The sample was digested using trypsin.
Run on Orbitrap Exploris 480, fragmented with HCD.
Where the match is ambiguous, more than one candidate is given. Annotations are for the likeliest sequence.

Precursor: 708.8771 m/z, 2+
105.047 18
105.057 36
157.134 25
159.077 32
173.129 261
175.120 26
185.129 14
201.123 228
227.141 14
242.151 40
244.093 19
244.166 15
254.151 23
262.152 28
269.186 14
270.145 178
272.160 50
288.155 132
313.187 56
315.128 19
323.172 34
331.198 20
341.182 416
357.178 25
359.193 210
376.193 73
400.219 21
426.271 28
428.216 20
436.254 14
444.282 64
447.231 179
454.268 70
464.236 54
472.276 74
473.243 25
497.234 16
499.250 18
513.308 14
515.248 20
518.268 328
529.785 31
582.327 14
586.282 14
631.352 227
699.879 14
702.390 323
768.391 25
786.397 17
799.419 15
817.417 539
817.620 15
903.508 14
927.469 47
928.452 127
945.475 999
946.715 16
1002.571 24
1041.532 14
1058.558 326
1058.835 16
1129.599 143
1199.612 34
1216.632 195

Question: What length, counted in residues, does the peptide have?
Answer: The peptide is 14 residues long.

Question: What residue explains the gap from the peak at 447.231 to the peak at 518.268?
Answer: The gap amounts to 71.037; the matching residue is alanine (A) at residue mass 71.037.

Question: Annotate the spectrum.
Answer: 157.134 is int(AI-CO) | 159.077 is int(SA) | 173.129 is a2 | 175.120 is y1 | 185.129 is int(AI) | 201.123 is b2 | 242.151 is int(IQ) | 244.093 is int(QD) | 254.151 is int(LSA-H2O) | 262.152 is y2 | 270.145 is b3-H2O | 272.160 is int(LSA) | 288.155 is b3 | 313.187 is int(AIQ) | 315.128 is int(QDA) | 331.198 is a4 | 341.182 is b4-H2O | 357.178 is int(IQD) | 359.193 is b4 | 376.193 is y3 | 400.219 is int(SAIQ) | 428.216 is int(AIQD) | 444.282 is a5 | 447.231 is y4 | 454.268 is b5-H2O | 464.236 is y9-H2O^2 | 472.276 is b5 | 473.243 is y9^2 | 518.268 is y5 | 529.785 is y10^2 | 582.327 is b6-H2O | 631.352 is y6 | 702.390 is y7 | 768.391 is b8-H2O | 786.397 is b8 | 817.417 is y8 | 927.469 is y9-H2O | 928.452 is y9-NH3 | 945.475 is y9 | 1041.532 is y10-NH3 | 1058.558 is y10 | 1129.599 is y11 | 1199.612 is y12-NH3 | 1216.632 is y12

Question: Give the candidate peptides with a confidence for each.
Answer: {"SLSAIQDALAANSR": 0.99}

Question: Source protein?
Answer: Small ribosomal subunit protein uS4 (rpsD, F0RF17, Cellulophaga lytica), residues 148 to 161.

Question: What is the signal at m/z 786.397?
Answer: Ion b8 is the peak at m/z 786.397: the first 8 residues (SLSAIQDA), charge 1+.